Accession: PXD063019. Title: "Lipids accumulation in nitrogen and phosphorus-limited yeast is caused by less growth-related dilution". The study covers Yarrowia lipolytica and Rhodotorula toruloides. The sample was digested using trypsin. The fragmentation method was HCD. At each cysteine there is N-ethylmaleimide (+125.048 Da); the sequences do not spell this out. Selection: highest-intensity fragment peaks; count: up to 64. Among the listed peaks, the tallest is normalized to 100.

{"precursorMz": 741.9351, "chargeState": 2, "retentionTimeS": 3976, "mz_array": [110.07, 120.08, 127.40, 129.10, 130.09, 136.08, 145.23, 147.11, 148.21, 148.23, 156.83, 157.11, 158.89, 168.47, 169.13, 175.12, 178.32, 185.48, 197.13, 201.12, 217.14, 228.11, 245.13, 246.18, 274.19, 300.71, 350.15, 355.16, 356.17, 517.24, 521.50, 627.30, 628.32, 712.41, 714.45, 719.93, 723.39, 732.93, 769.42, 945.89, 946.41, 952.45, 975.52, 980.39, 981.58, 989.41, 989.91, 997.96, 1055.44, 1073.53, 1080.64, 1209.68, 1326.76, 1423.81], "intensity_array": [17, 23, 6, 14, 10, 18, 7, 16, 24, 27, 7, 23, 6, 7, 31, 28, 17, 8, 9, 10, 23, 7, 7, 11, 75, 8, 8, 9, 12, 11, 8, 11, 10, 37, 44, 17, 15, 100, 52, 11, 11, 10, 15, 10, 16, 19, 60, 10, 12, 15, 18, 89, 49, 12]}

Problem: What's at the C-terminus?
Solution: R, that is, arginine.

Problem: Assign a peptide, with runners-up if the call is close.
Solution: {"RPLTVSDLVVEVR": "99%"}

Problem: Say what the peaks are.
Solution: 175.12 (y(1) +R); 274.19 (y(2) +V); 714.45 (y(6)); 1326.76 (y(12)); 769.42 (b(7)); 981.58 (b(9) +LV); 1080.64 (b(10) +V); 1209.68 (b(11) +E); 157.11 (y(1)-H2O); 732.93 (prec-H2O++); 201.12 (int(TV))

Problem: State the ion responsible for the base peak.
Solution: m/z 732.93 is due to prec-H2O++, that is, the whole peptide after loss of water.

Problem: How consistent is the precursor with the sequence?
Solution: theoretical_mz=741.9356; error=-0.6 ppm.

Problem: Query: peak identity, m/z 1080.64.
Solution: The ion at m/z 1080.64 is b(10), corresponding to the first 10 residues (RPLTVSDLVV), charge 1+.